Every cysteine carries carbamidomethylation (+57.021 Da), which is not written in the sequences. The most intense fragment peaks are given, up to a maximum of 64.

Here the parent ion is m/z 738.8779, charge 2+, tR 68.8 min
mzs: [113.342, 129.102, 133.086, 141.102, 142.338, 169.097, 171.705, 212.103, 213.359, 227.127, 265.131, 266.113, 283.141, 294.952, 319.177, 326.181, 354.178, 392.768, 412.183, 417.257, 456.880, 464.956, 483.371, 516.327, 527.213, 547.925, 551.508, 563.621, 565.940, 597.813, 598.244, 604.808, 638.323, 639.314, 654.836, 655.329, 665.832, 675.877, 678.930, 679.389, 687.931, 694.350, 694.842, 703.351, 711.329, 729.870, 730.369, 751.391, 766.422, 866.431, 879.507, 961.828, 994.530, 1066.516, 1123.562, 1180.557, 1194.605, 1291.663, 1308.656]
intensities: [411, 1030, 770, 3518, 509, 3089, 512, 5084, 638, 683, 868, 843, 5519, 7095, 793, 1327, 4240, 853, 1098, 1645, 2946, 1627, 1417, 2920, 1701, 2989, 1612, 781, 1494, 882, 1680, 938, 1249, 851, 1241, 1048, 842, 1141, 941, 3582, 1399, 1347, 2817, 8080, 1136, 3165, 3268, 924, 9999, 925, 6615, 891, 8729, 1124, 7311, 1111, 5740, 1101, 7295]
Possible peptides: {"APNAEDLSYVNRK": "99%"}
Formula: C63H101N19O22
Mass error: +3.0 ppm
Matched intensity: 73%
Taxon: Homo sapiens
Measured neutral mass: 1475.741 Da
Order not fixed by the main ion series: N11-R12
Peaks accounted for:
- y6, 766.42
- y8, 994.53
- y12++, 703.35
- y9, 1123.56
- y11, 1308.66
- y7, 879.51
- y10, 1194.61
- b3, 283.14
- int PN, 212.10
- b4, 354.18
- y5, 679.39
- a2, 141.10
- p-NH3++, 730.37
- p-H2O++, 729.87
- b2, 169.10
- y4, 516.33
- y12-NH3++, 694.84
- int PNAED, 527.21
- b6, 598.24
- y3, 417.26
- y12-H2O++, 694.35
- a4, 326.18
- y11++, 654.84
- b7, 711.33
- int PNAE, 412.18
- y1-H2O, 129.10
- y10++, 597.81
- b3-H2O, 265.13
- b3-NH3, 266.11
- b12++, 665.83

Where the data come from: The sample material stems from Homo sapiens. Digestion enzyme: trypsin. Method used for fragmentation: HCD.